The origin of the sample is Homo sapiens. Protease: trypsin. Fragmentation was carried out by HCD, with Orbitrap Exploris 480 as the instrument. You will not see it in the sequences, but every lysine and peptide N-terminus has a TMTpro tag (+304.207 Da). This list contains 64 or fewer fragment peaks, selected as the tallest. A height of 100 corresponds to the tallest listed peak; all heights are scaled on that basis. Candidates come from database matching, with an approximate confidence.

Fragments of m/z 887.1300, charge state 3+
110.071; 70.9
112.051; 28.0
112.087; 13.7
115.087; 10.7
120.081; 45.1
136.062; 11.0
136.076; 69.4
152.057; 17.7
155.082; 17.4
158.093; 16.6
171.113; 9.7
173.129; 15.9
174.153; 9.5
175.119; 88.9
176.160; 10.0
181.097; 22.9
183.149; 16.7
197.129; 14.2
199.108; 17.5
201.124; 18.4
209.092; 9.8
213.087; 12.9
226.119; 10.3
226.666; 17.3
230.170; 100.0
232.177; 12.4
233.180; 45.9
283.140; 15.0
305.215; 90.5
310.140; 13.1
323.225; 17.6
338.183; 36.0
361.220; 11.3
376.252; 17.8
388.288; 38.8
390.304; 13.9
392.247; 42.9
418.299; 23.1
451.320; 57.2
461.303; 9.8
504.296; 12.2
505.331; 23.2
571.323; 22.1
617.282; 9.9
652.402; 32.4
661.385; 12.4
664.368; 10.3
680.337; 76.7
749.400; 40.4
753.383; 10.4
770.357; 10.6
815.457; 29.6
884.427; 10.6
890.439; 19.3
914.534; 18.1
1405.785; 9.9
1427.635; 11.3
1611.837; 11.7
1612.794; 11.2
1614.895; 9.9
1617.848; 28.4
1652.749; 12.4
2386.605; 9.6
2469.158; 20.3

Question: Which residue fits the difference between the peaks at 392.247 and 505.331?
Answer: Here the gap is 113.084, a match for leucine or isoleucine (L/I) with its residue mass of 113.084.

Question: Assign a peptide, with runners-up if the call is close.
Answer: SIFYVPDM[Oxidation]KPSM[Oxidation]FDVSR, probability 99%

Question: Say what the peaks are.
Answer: 112.09 = R-NH3 immonium; 120.08 = F immonium; 136.08 = Y immonium; 158.09 = y1-NH3+; 175.12 = y1+; 305.22 = tag ion; 361.22 = y3+; 392.25 = b1+; 505.33 = b2+; 652.40 = b3+; 770.36 = y6+; 815.46 = b4+; 890.44 = y8-CH4SO+; 914.53 = b5+